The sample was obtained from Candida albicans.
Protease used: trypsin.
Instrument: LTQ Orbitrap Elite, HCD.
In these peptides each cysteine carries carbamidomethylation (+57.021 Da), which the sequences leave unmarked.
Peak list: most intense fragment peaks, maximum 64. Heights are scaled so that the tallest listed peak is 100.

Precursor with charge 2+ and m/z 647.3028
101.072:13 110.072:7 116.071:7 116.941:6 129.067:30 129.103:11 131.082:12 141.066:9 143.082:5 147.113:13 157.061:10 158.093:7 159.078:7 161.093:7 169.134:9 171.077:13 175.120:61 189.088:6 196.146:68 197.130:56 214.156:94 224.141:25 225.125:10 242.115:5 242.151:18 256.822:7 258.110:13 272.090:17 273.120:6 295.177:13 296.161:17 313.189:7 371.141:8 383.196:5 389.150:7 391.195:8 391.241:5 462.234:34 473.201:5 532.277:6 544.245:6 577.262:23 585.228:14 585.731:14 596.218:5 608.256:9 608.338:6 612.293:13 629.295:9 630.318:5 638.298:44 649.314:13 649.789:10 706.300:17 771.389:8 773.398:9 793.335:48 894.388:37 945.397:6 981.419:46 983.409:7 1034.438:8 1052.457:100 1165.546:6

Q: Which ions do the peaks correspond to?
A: 101.072 a1, 131.082 AS-CO internal, 141.066 AS-H2O internal, 158.093 y1-NH3, 159.078 AS internal, 161.093 ST-CO internal, 171.077 ST-H2O internal, 175.120 y1, 189.088 ST internal, 214.156 a2, 224.141 b2-H2O, 225.125 b2-NH3, 242.151 b2, 273.120 y2-NH3, 295.177 b3-H2O, 296.161 b3-NH3, 313.189 b3, 383.196 b4-NH3, 391.195 y3, 462.234 y4, 577.262 y5, 638.298 precursor-H2O++, 706.300 y6, 793.335 y7, 894.388 y8, 981.419 y9, 1034.438 y10-H2O, 1052.457 y10, 1165.546 y11

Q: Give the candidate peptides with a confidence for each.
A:
* QIASTSEDATDR (0.99)